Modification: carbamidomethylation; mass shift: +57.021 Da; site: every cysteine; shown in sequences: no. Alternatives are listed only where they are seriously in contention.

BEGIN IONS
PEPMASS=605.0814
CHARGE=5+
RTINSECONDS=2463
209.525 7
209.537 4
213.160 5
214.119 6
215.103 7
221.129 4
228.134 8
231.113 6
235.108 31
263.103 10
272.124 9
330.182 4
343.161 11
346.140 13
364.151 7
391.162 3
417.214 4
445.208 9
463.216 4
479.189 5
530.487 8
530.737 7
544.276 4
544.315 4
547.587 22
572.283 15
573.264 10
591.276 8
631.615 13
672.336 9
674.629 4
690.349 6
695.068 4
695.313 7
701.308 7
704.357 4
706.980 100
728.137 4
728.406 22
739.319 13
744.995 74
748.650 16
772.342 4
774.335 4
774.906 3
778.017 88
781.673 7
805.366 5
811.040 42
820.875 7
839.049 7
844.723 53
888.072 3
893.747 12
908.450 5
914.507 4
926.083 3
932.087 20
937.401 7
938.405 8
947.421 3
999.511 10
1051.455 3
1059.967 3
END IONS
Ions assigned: 572.283: y4, 774.335: y6 +SD, 937.401: y7 +Y, 820.875: y12++, 547.587: y12+++, 631.615: y14+++ +HD, 674.629: y15+++ +E, 1059.967: y16++ +P, 706.980: y16+++, 744.995: y17+++ +N, 778.017: y18+++ +V, 811.040: y19+++ +V, 844.723: y20+++ +T, 893.747: y21+++ +F, 932.087: y22+++ +D, 228.134: b3 +AGV, 343.161: b4 +D, 591.276: b6 +FT, 690.349: b7 +V, 938.405: y14-NH3++, 1051.455: y16-NH3++, 573.264: b6-H2O, 672.336: b7-H2O, 214.119: int(VN), 215.103: int(VD), 235.108: int(AY), 263.103: int(DF), 272.124: int(GVD), 346.140: int(DFT-H2O), 364.151: int(DFT), 463.216: int(VDFT), 479.189: int(PEHD)
Best match: AGVDFTVVNPEHDERFRDYSDAYYR - 99%
Calculated monoisotopic mass: 3020.3689 Da
Error: +0.6 ppm
Cleavages seen: 13 of 24
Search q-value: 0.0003
Precursor neutral mass: 3020.371 Da

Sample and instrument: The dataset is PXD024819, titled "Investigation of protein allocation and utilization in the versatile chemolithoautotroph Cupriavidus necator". Organism(s): Cupriavidus necator H16. Sample details: strain: H16 (DSM 428); genome: GCA_000009285.2; material: whole cells; setting: chemostat steady state; medium: minimal medium, ammonium limitation (fructose carbon source); dilution rate: 0.20 per hour. Protease used: trypsin. Spectra were recorded on Q Exactive HF using HCD fragmentation.